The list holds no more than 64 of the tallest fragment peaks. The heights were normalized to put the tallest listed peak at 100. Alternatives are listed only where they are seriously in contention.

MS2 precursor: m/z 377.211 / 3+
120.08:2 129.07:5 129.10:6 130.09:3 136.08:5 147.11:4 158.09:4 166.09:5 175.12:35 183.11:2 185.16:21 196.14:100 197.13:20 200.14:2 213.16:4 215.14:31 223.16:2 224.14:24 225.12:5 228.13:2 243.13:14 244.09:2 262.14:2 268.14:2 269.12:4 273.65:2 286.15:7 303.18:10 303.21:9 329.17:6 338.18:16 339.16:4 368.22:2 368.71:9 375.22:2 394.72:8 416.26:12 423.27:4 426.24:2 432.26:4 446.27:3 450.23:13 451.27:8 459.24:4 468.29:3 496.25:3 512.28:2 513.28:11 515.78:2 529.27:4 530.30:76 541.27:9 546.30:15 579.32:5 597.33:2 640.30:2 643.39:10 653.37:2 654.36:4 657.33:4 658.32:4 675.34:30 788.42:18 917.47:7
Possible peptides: {"VLEIENEKR": 0.99}
Formula: C48H84N14O17
Explained intensity: 30%
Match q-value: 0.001
Observed mass: 1128.611 Da
Annotation: 158.09 [y1-NH3], 175.12 [y1], 185.16 [a2], 213.16 [b2], 273.65 [y4++], 303.21 [y2], 329.17 [y5-H2O++], 394.72 [y6++], 432.26 [y3], 450.23 [y7-H2O++], 459.24 [y7++], 515.78 [y8++], 529.27 [y4-NH3], 546.30 [y4], 657.33 [y5-H2O], 658.32 [y5-NH3], 675.34 [y5], 788.42 [y6], 917.47 [y7]

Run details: The sample material stems from Marchantia polymorpha. The peptides come from proteins digested with trypsin. Measured on Orbitrap Exploris 480 (HCD).